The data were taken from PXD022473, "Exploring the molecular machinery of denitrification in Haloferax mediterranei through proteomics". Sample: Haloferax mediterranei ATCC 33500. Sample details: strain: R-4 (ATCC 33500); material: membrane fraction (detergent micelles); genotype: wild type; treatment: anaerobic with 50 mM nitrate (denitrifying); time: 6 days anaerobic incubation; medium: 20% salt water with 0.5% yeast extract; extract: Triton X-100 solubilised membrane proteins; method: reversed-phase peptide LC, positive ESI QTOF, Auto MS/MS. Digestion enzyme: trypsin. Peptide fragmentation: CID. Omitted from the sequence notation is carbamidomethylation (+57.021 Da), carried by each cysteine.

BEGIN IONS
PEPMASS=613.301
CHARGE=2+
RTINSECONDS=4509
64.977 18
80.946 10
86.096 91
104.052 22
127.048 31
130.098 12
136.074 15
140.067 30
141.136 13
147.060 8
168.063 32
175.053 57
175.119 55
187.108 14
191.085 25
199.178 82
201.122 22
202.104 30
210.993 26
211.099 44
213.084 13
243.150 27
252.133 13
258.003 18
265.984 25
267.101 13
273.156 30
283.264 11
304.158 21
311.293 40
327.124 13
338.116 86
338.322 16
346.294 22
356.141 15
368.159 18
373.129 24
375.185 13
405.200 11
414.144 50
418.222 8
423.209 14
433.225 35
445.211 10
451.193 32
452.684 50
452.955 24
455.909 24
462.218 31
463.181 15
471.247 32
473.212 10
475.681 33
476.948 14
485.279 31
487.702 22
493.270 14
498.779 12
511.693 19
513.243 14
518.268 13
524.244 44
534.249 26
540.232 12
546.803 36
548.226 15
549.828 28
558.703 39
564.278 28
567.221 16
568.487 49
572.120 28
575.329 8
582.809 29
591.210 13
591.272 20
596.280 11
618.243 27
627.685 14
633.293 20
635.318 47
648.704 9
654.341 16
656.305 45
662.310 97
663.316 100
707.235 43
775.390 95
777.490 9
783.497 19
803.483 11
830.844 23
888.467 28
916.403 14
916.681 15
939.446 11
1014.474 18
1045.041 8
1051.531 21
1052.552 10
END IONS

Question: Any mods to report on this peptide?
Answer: Yes, record carbamylation on the N-terminus.

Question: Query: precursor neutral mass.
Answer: 1224.587 Da, where the mass equals 2 times (m/z − 1.00728).

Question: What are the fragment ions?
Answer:
ion	m/z
y1 +R	175.12
y2 +E	304.16
y3 +T	405.20
y5 +EG	591.27
y6 +A	662.31
y7 +L	775.39
y8 +I	888.47
y9 +Y	1051.53
b1 +(carb)-M	175.05
b2 +Y	338.12
b3 +I	451.19
b4 +L	564.28
b5 +A	635.32
y4-17	445.21
a1	147.06
a3	423.21
Imm-L/I	86.10
Imm-M	104.05
Imm-Y	136.07

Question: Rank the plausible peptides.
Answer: (carb)-MYILAEGTER
Match probability: 90%
Not ruled out: -

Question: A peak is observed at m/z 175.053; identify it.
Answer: What appears at m/z 175.053 is b1, namely the first residue (M), charge 1+.

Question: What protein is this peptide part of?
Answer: Thermosome subunit (E6P09_06720, A0A4P8P7U9), residues 5 to 14 (other genes whose proteins hold it: 1).

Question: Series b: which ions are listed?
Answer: b1, b2, b3, b4 and b5.

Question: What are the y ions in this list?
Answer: y1, y2, y3, y5, y6, y7, y8 and y9.